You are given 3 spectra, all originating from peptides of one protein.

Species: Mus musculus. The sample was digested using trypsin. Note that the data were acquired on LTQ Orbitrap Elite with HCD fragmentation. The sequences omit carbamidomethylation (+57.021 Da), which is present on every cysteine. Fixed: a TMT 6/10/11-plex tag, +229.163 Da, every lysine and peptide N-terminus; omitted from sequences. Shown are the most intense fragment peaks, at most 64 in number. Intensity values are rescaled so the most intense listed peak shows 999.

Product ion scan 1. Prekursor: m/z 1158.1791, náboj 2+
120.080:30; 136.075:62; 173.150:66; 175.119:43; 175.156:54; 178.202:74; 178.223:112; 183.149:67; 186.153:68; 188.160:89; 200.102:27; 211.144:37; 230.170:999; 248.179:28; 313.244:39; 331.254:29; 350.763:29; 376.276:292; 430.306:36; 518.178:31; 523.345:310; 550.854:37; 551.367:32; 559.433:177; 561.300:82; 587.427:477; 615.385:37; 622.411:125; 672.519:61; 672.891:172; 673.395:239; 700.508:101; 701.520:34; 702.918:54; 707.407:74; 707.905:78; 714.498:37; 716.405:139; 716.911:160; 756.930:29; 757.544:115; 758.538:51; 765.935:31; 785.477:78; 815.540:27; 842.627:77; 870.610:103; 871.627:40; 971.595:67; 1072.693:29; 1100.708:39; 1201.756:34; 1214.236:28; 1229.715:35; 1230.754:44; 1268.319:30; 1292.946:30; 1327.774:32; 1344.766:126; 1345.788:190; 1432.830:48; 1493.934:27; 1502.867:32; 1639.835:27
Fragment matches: Imm-F = 120.080, Imm-Y = 136.075, cleaved tag = 230.170, y1+ = 376.276, y2+ = 523.345, a1+ = 559.433, b1+ = 587.427, b7++ = 615.385, y3+ = 622.411, a2+ = 672.519, b8++ = 672.891, b8++ 13C = 673.395, b2+ = 700.508, b9-H2O++ = 707.407, b9-NH3++ = 707.905, b9++ = 716.405, b9++ 13C = 716.911, b10-H2O++ = 756.930, b3+ = 757.544, b10++ = 765.935, y4+ = 785.477, a4+ = 842.627, b4+ = 870.610, y6+ = 971.595, b6+ = 1100.708, b8-NH3+ = 1327.774, b8+ = 1344.766
Peptide candidates:
1. KLGLTEEDSVYVFK (confidence 0.99)

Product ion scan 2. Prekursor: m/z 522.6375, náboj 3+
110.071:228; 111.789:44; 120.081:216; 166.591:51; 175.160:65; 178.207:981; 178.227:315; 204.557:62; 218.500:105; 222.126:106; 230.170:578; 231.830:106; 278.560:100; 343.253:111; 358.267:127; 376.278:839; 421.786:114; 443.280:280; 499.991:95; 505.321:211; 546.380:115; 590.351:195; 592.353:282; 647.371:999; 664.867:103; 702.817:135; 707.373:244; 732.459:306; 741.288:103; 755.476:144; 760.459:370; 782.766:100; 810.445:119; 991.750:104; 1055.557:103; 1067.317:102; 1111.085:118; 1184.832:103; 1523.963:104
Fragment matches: Imm-F = 120.081, cleaved tag = 230.170, a2+ = 358.267, y1+ = 376.278, b3+ = 443.280, y2+ = 505.321, b4+ = 590.351, y3+ = 592.353, b5+ = 647.371, y4+ = 707.373, a6+ = 732.459, b6+ = 760.459
Peptide candidates:
1. GVGFGLVDSEK (confidence 0.99)

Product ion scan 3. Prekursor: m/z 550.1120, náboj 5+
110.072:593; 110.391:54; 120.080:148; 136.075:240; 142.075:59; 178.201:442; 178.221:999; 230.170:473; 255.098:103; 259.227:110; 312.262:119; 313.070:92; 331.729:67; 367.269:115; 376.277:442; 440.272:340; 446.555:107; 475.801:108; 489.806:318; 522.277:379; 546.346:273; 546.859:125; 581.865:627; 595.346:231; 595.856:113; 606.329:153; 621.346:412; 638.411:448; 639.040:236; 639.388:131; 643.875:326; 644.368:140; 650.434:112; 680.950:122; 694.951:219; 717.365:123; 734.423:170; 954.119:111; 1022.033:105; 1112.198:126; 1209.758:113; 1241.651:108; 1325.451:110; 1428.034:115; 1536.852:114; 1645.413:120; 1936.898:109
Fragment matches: Imm-H = 110.072, Imm-Y = 136.075, cleaved tag = 230.170, y1+ = 376.277, b3++ = 440.272, b4++ = 489.806, b5++ = 546.346, b6++ = 581.865, y3+ = 606.329, b7++ = 638.411, b12+++ = 639.040, b8++ = 694.951, y4-H2O+ = 717.365
Peptide candidates:
1. KYEVLALLYHEPPEDDK (confidence 0.99)

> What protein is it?
Calsequestrin-1 (Casq1, O09165).

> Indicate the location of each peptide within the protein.
KYEVLALLYHEPPEDDK (63-79), GVGFGLVDSEK (103-113), KLGLTEEDSVYVFK (120-133).

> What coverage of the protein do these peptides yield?
The sequence coverage is 42 of 405 residues, equal to 10%.